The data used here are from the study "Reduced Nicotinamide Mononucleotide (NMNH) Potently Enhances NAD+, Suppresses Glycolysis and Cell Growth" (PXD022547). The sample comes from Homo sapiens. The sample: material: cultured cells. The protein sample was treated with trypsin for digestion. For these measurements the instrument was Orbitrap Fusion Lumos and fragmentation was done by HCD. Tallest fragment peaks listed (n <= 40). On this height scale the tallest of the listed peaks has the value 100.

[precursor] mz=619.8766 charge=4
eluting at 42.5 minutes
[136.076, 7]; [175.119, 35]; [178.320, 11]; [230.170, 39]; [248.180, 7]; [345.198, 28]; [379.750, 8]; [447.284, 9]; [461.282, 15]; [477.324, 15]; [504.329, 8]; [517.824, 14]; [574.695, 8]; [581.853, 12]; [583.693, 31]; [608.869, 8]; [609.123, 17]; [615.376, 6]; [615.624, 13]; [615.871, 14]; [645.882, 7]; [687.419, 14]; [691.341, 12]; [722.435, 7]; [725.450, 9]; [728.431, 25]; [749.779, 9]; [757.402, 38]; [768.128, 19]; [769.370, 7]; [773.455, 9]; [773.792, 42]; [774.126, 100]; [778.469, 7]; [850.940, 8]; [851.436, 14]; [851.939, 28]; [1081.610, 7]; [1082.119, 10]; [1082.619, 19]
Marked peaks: 175.119 y1 +R, 728.431 y6, 778.469 y11²⁺, 379.750 b3²⁺ +[TMT6plex]-GNK[TMT6plex], 461.282 b4²⁺ +Y, 517.824 b5²⁺ +I, 581.853 b6²⁺ +Q, 645.882 b7²⁺ +Q, 583.693 b9³⁺ +TK[TMT6plex], 687.419 b12³⁺ +PLT, 768.128 b14³⁺ +LE, 615.376 parent-H2O⁴⁺, 615.624 parent-NH3⁴⁺, 136.076 Imm-Y, 230.170 tag ion, 615.871 parent-NH3⁴⁺ 13C
Best hit: [TMT6plex]-GNK[TMT6plex]YIQQTK[TMT6plex]PLTLER [99%]
Error: -0.4 ppm; Bonds covered: 8 of 14; Protein: Cleavage and polyadenylation specificity factor subunit 5 (NUDT21, O43809); Termini: one end was not made by the enzyme; Residues the ladder does not order: G1-K3, T8-K9, P10-T12, L13-E14